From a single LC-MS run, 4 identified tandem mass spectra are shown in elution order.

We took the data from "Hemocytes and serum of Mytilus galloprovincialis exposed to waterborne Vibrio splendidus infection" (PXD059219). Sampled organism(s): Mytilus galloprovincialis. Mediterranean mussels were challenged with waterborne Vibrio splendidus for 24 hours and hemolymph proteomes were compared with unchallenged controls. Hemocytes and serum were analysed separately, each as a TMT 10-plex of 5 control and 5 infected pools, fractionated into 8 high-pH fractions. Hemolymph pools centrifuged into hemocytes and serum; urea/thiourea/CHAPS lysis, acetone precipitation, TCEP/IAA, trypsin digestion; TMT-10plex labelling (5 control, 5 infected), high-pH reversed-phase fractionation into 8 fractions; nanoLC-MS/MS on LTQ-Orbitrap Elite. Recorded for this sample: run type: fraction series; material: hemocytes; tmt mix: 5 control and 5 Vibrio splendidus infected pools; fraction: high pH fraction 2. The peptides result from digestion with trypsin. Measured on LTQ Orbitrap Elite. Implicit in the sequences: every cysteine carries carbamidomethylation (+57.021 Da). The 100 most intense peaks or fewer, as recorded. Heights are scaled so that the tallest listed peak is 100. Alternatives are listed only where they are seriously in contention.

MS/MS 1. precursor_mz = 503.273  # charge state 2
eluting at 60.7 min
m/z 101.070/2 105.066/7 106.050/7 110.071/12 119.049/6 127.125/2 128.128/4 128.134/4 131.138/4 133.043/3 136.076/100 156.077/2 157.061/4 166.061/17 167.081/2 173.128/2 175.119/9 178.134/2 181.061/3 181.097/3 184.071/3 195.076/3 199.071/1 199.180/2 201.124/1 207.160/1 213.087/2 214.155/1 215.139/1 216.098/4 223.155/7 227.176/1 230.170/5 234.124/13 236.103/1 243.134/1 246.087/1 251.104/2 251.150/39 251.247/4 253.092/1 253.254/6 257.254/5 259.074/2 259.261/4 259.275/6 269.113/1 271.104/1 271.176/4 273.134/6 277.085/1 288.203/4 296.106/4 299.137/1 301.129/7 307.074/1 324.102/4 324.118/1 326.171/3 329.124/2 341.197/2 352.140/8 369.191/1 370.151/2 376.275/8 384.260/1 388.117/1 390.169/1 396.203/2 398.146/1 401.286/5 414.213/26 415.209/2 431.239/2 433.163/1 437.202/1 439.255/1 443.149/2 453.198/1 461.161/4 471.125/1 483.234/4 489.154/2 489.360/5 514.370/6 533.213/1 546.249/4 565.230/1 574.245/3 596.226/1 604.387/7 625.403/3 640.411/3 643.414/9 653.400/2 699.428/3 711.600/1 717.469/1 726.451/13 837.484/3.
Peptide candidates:
1. SQM[Oxidation]ELIIR, probability 0.90
Ions assigned: 726.451 = y6-CH4SO, 175.119 = y1, 643.414 = y5, 514.370 = y4, 401.286 = y3, 288.203 = y2, 271.176 = y2-NH3, 216.098 = b2, 625.403 = y5-H2O, 101.070 = immonium Q, 199.071 = b2-NH3, 299.137 = b3-CH4SO, 384.260 = y3-NH3

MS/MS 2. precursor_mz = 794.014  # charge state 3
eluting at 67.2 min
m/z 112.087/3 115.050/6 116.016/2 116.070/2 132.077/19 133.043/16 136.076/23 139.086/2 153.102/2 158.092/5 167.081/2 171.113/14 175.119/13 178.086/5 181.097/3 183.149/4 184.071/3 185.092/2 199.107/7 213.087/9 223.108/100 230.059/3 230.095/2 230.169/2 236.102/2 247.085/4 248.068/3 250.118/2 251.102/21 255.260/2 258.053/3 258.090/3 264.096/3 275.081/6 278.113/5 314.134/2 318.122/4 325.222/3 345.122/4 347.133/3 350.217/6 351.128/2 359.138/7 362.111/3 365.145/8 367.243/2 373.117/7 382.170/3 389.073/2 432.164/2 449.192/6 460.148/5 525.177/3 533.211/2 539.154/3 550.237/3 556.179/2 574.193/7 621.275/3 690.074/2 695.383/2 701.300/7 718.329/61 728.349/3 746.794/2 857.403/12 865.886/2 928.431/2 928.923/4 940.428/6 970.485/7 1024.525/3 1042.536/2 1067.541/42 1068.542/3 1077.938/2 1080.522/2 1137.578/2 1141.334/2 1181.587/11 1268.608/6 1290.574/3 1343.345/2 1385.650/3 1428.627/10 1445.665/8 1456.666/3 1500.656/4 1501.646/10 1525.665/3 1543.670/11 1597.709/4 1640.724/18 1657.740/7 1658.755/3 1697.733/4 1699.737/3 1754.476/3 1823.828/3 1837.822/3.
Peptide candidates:
1. SYNCPTPDCSNPLRPATGGCR, probability 0.99
Ions assigned: 223.108 = a2, 718.329 = y7, 1067.541 = y10-NH3, 136.076 = immonium Y, 251.102 = b2, 1640.724 = y15-NH3, 133.043 = immonium C(cam), 171.113 = PT-CO internal, 175.119 = y1, 857.403 = y8-NH3, 1181.587 = y11-NH3, 1543.670 = y14-NH3, 1428.627 = y13-NH3, 213.087 = PD internal, 365.145 = b3, 1445.665 = y13, 359.138 = CPT internal, 373.117 = PDC internal, 199.107 = PT internal, 701.300 = y7-NH3, 1657.740 = y15, 574.193 = PDCSN internal, 970.485 = y9-NH3, 275.081 = NC internal, 115.050 = GG internal, 1268.608 = y12-NH3, 449.192 = y4, 278.113 = YN internal, 158.092 = y1-NH3, 460.148 = PDCS internal, 247.085 = NC-CO internal, 318.122 = y2-NH3, 525.177 = b4, 230.059 = CS-H2O internal, 248.068 = CS internal, 347.133 = b3-H2O, 362.111 = CSN internal, 258.090 = CP internal, 181.097 = PT-H2O internal, 112.087 = immonium R-NH3, 621.275 = y6, 550.237 = y5, 1837.822 = y17-H2O, 1658.755 = y15 M+1, 1068.542 = y10-NH3 M+1, 432.164 = y4-NH3, 250.118 = YN-CO internal, 533.211 = y5-NH3, 185.092 = PD-CO internal, 928.431 = y17++, 314.134 = TPD internal, 367.243 = PLR internal, 230.095 = CP-CO internal

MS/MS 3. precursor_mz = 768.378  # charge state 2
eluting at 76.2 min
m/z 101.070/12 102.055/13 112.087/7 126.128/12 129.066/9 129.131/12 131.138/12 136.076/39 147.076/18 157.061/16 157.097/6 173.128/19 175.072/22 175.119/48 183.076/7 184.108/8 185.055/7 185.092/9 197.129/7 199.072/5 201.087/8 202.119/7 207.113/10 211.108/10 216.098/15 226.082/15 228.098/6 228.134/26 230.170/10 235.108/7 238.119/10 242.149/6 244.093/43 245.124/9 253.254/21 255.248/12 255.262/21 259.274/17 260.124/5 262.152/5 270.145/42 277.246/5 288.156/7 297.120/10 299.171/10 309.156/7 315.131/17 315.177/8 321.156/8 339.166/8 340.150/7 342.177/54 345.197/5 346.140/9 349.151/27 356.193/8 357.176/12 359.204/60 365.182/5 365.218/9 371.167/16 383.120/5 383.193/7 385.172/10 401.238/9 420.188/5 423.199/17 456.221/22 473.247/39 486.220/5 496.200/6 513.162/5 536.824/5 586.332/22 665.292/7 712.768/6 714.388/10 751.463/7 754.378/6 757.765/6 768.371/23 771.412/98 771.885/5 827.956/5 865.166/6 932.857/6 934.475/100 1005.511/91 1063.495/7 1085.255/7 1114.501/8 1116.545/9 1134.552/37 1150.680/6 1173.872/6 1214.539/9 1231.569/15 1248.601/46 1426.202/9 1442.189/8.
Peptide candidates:
1. SSLNEAYGQINPSR, probability 0.99
Ions assigned: 934.475 = y8, 771.412 = y7, 1005.511 = y9, 359.204 = y3, 342.177 = y3-NH3, 175.119 = y1, 1248.601 = y11, 244.093 = NE internal, 270.145 = b3-H2O, 136.076 = immonium Y, 473.247 = y4, 1134.552 = y10, 349.151 = YGQ internal, 228.134 = LN internal, 456.221 = y4-NH3, 586.332 = y5, 175.072 = b2, 147.076 = a2, 315.131 = NEA internal, 157.061 = b2-H2O, 216.098 = NE-CO internal, 1231.569 = y11-NH3, 226.082 = NE-H2O internal, 102.055 = immonium E, 101.070 = immonium Q, 357.176 = LNE internal, 297.120 = NEA-H2O internal, 299.171 = GQI internal, 207.113 = AY-CO internal, 385.172 = b4-NH3, 714.388 = y6, 1116.545 = y10-H2O, 245.124 = y2-NH3, 185.092 = PS internal, 201.087 = EA internal, 339.166 = LNE-H2O internal, 356.193 = QIN internal, 235.108 = AY internal, 183.076 = EA-H2O internal, 288.156 = b3, 112.087 = immonium R-NH3, 754.378 = y7-NH3, 157.097 = PS-CO internal, 242.149 = QI internal, 262.152 = y2, 420.188 = AYGQ internal

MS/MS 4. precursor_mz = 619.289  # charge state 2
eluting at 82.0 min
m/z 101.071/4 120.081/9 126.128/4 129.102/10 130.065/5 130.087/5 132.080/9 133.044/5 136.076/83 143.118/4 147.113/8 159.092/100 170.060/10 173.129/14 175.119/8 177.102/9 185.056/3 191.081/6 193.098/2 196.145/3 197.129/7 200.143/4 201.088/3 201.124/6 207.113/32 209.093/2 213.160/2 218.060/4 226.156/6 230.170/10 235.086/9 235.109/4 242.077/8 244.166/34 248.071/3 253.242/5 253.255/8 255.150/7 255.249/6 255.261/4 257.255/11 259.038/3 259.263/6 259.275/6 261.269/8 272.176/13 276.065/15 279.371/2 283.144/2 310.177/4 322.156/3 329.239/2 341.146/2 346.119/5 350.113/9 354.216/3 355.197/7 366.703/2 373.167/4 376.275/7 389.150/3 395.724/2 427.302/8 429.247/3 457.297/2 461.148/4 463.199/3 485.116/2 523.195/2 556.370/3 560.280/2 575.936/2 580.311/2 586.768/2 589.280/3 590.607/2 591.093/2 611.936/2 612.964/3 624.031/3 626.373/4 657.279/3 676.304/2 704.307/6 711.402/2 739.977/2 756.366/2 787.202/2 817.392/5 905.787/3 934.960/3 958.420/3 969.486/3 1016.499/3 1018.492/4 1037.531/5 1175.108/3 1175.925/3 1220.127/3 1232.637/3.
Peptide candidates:
1. AYWIDCGQPK, probability 0.99
Ions assigned: 159.092 = immonium W, 136.076 = immonium Y, 244.166 = y2, 207.113 = a2, 276.065 = DC internal, 129.102 = y1-H2O, 147.113 = y1, 355.197 = y3-NH3, 226.156 = y2-H2O, 704.307 = y6, 817.392 = y7, 130.087 = y1-NH3, 346.119 = CGQ internal, 133.044 = immonium C(cam), 218.060 = CG internal, 461.148 = DCGQ internal, 235.109 = b2, 101.071 = immonium Q, 429.247 = y4, 589.280 = y5, 389.150 = IDC internal, 248.071 = DC-CO internal, 354.216 = y3-H2O, 283.144 = GQP internal